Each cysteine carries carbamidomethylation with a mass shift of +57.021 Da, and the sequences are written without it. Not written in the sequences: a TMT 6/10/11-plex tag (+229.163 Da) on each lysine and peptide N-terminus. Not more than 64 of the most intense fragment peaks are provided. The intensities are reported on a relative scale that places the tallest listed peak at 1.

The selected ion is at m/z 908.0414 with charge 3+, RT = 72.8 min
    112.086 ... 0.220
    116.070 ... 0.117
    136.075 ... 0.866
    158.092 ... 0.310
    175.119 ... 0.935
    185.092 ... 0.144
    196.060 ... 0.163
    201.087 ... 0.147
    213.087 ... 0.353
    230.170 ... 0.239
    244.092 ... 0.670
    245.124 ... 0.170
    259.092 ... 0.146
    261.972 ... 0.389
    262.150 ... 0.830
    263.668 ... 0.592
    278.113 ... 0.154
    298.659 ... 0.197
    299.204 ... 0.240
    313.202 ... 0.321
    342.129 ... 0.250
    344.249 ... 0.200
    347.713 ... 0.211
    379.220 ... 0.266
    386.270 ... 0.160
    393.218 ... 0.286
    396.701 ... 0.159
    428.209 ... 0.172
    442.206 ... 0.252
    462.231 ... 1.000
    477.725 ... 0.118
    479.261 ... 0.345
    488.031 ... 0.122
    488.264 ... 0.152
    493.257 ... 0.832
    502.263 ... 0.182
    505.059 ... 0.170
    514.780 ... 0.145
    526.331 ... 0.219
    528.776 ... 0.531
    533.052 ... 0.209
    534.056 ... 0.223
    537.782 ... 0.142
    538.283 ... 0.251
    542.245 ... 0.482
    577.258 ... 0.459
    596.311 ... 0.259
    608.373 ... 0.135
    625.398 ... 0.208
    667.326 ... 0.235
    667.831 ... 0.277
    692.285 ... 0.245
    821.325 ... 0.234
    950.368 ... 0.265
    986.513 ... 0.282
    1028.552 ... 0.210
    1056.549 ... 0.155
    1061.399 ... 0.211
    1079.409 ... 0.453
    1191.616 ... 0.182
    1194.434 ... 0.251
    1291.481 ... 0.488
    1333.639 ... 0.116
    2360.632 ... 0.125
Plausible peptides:
1. RAS(ph)VCAEAYNPDEEEDDAESR (confidence 99%)
Modified residues: phosphorylation on S3 | Molecular formula: C103[13C]4H166N30[15N]O48PS | Bond coverage: 14 of 20 | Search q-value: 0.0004 | Neutral mass: 2721.102 Da
Marked peaks: 112.09 -> Imm-R-NH3; 136.08 -> Imm-Y; 158.09 -> y1-NH3; 175.12 -> y1; 185.09 -> internal PD-CO; 201.09 -> internal AE; 213.09 -> internal PD; 230.17 -> whole tag; 245.12 -> y2-NH3; 259.09 -> internal EE; 262.15 -> y2; 263.67 -> b3-H3PO4++; 278.11 -> internal YN; 313.20 -> b4-H3PO4++; 342.13 -> internal PDE; 386.27 -> b1; 393.22 -> b5-H3PO4++; 442.21 -> b5++; 462.23 -> y4; 477.73 -> b6++; 493.26 -> b7-H3PO4++; 526.33 -> b3-H3PO4; 528.78 -> b8-H3PO4++; 542.25 -> b7++; 577.26 -> y5; 596.31 -> a3; 625.40 -> b4-H3PO4; 667.33 -> b10-H3PO4++; 667.83 -> b10-H3PO4++ iso1; 692.29 -> y6; 821.33 -> y7; 950.37 -> y8; 1056.55 -> b8-H3PO4; 1061.40 -> y9-H2O; 1079.41 -> y9; 1194.43 -> y10; 1291.48 -> y11; 1333.64 -> b10-H3PO4

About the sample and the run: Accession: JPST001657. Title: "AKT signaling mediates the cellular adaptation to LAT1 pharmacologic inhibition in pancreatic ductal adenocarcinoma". The origin of the sample is Homo sapiens. Sample details: strain: MIA PaCa-2; material: cells. Proteins were digested with trypsin. The mass spectrometer was Q Exactive.